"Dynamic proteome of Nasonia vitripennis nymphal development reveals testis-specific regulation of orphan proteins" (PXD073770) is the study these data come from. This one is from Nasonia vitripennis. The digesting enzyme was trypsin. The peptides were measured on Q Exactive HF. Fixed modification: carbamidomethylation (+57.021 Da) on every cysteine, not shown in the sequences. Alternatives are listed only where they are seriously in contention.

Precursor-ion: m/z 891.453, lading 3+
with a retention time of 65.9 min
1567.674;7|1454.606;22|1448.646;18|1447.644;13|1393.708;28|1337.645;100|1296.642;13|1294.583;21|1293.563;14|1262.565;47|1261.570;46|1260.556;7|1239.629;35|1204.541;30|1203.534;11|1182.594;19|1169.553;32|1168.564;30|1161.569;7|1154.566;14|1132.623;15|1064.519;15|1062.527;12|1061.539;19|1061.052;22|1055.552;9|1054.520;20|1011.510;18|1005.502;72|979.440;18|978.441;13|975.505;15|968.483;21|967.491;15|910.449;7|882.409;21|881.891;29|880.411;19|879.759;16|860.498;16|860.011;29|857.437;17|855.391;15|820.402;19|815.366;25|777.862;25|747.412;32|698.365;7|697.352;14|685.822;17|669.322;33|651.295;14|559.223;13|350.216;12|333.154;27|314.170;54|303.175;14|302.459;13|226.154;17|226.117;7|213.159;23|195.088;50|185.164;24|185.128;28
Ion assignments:
- 1005.50: y9
- 1168.56: y10 +Y
- 1296.64: y11 +K
- 1393.71: y12 +P
- 697.35: y12(2+)
- 1011.51: y18(2+)
- 1061.05: y19(2+) +V
- 1182.59: y21(2+) +GW
- 1239.63: y22(2+) +N
- 195.09: b2 +GH
- 651.30: b6
- 880.41: b8 +TQ
- 1064.52: b10 +IA
- 1062.53: b19(2+)
Putative peptide: GHNGWVTQIATNPKYPDMILSSSR
Estimated probability: 90%
Calculated monoisotopic mass: 2671.3177 Da
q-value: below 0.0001
Residues whose order the peaks leave open: G1-H2, G4-W5, T7-Q8, I9-A10, T11-N12, P16-I19, L20-R24
Looks chimeric with: LAEMPADSGYPAYLGAR (2+, m/z 891.43): b2 185.13, y3 303.18, b3 314.17, y7 747.41, y9 967.49, y11 1169.55, b12 1203.53, y13 1337.65